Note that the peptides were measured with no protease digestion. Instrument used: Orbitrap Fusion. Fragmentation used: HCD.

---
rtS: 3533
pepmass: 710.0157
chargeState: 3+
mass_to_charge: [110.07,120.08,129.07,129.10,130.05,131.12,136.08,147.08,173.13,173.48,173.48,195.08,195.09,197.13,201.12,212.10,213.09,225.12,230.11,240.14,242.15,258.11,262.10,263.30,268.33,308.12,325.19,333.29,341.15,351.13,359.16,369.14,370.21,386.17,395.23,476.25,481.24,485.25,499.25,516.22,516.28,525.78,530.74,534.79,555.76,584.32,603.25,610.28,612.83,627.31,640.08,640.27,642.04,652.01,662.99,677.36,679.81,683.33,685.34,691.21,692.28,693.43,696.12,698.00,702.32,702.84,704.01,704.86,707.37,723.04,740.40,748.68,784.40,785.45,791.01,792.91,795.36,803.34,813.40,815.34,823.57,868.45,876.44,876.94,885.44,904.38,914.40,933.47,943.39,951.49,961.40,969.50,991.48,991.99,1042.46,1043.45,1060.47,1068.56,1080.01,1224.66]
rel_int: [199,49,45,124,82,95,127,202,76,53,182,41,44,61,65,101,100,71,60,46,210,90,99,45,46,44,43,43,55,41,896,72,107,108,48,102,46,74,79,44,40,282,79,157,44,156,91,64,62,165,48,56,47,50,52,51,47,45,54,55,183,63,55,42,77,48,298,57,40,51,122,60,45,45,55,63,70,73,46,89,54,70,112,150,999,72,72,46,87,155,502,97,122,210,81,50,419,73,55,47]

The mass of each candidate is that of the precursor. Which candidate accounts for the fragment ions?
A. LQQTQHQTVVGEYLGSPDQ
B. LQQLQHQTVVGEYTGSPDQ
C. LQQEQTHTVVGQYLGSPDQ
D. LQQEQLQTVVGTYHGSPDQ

Best fit: D

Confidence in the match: 99%
Explained peaks: 110.07 -> imm H, 129.07 -> y_1-H2O, 130.05 -> y_1-NH3, 136.08 -> imm Y, 147.08 -> y_1, 173.13 -> internal-TV-CO, 195.09 -> internal-HG, 201.12 -> internal-TV, 212.10 -> internal-QT-H2O, 213.09 -> internal-PD, 225.12 -> b_2-NH3, 230.11 -> internal-QT, 242.15 -> b_2, 258.11 -> internal-QE, 262.10 -> y_2, 341.15 -> y_3-H2O, 359.16 -> y_3, 370.21 -> b_3, 386.17 -> internal-QQE, 481.24 -> b_4-H2O, 499.25 -> b_4, 530.74 -> y_10²⁺, 610.28 -> b_5-NH3, 627.31 -> b_5, 640.27 -> y_6, 704.01 -> parent-H2O³⁺, 740.40 -> b_6, 803.34 -> y_7, 868.45 -> b_7, 876.44 -> b_16-H2O²⁺, 876.94 -> b_16-H2O²⁺ M+1, 885.44 -> b_16²⁺, 904.38 -> y_8, 943.39 -> y_9-H2O, 951.49 -> b_8-H2O, 961.40 -> y_9, 969.50 -> b_8, 991.48 -> b_18²⁺, 991.99 -> b_18²⁺ M+1, 1042.46 -> y_10-H2O, 1043.45 -> y_10-NH3, 1060.47 -> y_10, 1068.56 -> b_9, 1224.66 -> b_11